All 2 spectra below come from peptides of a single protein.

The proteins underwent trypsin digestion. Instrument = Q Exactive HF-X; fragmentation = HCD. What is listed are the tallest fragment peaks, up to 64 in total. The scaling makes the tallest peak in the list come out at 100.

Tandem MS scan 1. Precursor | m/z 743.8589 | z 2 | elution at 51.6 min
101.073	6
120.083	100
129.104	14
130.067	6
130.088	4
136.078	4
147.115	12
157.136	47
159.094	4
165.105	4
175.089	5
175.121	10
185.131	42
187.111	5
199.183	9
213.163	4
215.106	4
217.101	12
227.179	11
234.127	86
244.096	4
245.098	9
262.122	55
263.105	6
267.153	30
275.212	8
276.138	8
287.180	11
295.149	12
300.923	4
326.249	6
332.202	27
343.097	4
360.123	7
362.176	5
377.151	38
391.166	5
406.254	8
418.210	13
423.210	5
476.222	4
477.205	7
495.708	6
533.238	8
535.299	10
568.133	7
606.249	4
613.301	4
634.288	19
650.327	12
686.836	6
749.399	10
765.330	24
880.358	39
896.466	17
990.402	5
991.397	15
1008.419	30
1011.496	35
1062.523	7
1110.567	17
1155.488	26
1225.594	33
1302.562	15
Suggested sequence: NFDVDFVDEMKK 99%
Marked peaks: 120.083 is Imm-F, 234.127 is a2, 262.122 is b2, 377.151 is b3, 1011.496 is y8, 1225.594 is y10, 896.466 is y7, 1110.567 is y9, 129.104 is y1-H2O, 650.327 is y5, 147.115 is y1, 535.299 is y4, 749.399 is y6, 245.098 is b2-NH3, 406.254 is y3, 275.212 is y2, 477.205 is int. FDVD, 360.123 is b3-NH3, 263.105 is int. FD, 686.836 is y11++, 187.111 is int. DV-CO, 362.176 is int. FDV, 613.301 is y10++, 476.222 is b4, 130.088 is y1-NH3, 215.106 is int. DV

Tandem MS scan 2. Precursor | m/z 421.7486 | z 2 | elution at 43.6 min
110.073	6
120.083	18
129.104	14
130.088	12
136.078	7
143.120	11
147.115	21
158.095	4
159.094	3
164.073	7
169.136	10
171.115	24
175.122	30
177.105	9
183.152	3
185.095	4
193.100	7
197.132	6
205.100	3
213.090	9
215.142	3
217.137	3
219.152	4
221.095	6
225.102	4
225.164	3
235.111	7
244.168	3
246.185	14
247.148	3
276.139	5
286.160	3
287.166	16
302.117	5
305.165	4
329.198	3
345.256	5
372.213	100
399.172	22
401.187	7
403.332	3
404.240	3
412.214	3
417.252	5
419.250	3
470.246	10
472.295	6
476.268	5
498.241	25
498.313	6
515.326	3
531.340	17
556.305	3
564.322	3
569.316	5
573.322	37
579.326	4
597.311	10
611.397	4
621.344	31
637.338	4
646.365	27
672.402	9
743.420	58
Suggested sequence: VPDWVVK 98%
Marked peaks: 372.213 is y6++, 743.420 is y6, 646.365 is y5, 498.241 is b4, 399.172 is int. PDW, 147.115 is y1, 531.340 is y4, 129.104 is y1-H2O, 246.185 is y2, 130.088 is y1-NH3, 470.246 is a4, 169.136 is a2, 597.311 is b5, 213.090 is int. PD, 401.187 is int. DWV, 197.132 is b2, 569.316 is a5, 302.117 is int. DW, 345.256 is y3, 185.095 is int. PD-CO, 286.160 is int. WV, 159.094 is Imm-W

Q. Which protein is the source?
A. CDP-glycerol glycerophosphotransferase family protein (CNY62_04720, A0A1D2KKA5, Brochothrix thermosphacta).

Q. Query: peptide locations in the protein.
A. VPDWVVK (97-103), NFDVDFVDEMKK (187-198).

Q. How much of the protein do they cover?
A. Of 384 residues, they cover 19 (5%).